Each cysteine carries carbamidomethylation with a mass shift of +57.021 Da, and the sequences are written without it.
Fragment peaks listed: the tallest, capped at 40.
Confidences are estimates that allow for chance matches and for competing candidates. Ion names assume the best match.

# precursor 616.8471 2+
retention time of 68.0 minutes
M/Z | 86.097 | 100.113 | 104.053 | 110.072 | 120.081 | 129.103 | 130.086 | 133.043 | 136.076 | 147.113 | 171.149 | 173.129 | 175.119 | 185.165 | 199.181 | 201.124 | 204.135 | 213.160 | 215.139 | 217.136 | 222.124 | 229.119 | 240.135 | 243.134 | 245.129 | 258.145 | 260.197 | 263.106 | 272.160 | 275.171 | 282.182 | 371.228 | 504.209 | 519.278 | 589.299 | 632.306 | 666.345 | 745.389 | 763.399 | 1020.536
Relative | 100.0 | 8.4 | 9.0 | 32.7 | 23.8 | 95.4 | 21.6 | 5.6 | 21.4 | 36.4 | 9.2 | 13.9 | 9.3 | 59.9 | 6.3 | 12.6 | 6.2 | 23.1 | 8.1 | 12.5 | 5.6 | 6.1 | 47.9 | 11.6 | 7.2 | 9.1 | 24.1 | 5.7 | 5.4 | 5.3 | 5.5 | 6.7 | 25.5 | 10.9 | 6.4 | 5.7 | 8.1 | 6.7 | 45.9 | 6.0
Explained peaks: 147.113 = y1 +K, 260.197 = y2 +L, 519.278 = y5 +GSD, 666.345 = y6 +F, 763.399 = y7 +P, 1020.536 = y9 +EK, 213.160 = b2 +VI, 129.103 = y1-H2O, 130.086 = y1-NH3, 745.389 = y7-H2O, 275.171 = b5-H2O 2+, 185.165 = a2, 201.124 = int DL-CO, 215.139 = int IE-CO, 229.119 = int DL, 240.135 = int EK-H2O, 243.134 = int IE, 245.129 = int PF, 258.145 = int EK, 371.228 = int IEK, 504.209 = int PFGSD, 86.097 = imm(L/I), 120.081 = imm(F)
Sequences that fit:
1) VIEKPFGSDLK	0.99
PTMs: none
Chemical formula: C57H93N13O17
Theoretical neutral mass: 1231.6812 Da
Precursor mass error: -1.3 ppm
Bonds covered: 6 of 10
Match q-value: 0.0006
Observed mass: 1231.680 Da
Cleavage: one end was not made by the enzyme

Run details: Sample from Staphylococcus aureus. Sample details: strain: SA191REV (sequence type 239); material: cells; medium: LB. The protein sample was treated with trypsin for digestion. The peptides were measured on Q Exactive HF.